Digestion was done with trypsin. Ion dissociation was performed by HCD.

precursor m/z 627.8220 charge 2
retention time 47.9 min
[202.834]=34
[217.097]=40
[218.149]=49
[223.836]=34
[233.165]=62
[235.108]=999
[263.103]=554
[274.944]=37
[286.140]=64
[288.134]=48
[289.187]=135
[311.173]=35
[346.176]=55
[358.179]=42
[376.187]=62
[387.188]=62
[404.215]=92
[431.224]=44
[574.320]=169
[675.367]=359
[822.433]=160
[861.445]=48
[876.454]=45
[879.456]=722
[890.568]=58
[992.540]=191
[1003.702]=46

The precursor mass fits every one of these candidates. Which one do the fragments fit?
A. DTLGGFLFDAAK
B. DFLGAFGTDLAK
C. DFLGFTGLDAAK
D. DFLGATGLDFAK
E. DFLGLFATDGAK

C, sequence DFLGFTGLDAAK. Matched ions (b and y): 4 for A, 6 for B, 10 for C, 6 for D and 6 for E.

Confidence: 99%
Ion assignments:
m/z 218.149: y2
m/z 235.108: a2
m/z 263.103: b2
m/z 286.140: GLD internal
m/z 289.187: y3
m/z 358.179: b3-H2O
m/z 376.187: b3
m/z 387.188: y4-NH3
m/z 404.215: y4
m/z 431.224: y9-H2O²⁺
m/z 574.320: y6
m/z 675.367: y7
m/z 822.433: y8
m/z 861.445: y9-H2O
m/z 879.456: y9
m/z 992.540: y10